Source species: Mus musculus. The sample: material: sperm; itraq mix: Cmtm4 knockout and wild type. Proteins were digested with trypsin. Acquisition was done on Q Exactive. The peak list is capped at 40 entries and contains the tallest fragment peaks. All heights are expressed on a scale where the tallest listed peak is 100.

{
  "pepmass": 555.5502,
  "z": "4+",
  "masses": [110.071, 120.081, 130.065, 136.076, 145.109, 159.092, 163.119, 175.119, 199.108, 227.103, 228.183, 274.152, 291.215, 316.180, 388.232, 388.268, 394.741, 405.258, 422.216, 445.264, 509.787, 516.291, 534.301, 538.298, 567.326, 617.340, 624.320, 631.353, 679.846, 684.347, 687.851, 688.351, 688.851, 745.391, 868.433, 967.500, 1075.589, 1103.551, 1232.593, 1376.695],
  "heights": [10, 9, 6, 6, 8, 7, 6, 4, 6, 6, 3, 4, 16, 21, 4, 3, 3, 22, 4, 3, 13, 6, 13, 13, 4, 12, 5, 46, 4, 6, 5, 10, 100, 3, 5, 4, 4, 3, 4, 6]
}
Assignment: (+144.10)-ELK(+144.10)ETEGWDIVPENK(+144.10)
Confidence in the match: 0.99
Mods: an iTRAQ 4-plex tag on the N-terminus, an iTRAQ 4-plex tag on K3 and an iTRAQ 4-plex tag on K15 | Backbone bonds with an ion: 11 of 14 | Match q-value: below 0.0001 | Neutral mass: 2218.172 Da | Residues the ladder does not order: L2-E4, W8-D9
Peak identities: 145.109 tag ion | 159.092 imm. W | 199.108 internal PE-CO | 227.103 internal PE | 274.152 b1 | 291.215 y1 | 316.180 y4++ | 388.232 y2-NH3 | 394.741 b4++ | 405.258 y2 | 445.264 b5++ | 509.787 b6++ | 516.291 y3-H2O | 534.301 y3 | 538.298 b7++ | 631.353 y4 | 679.846 b9-H2O++ | 688.851 b9++ | 745.391 b10++ | 1075.589 b7 | 1376.695 b9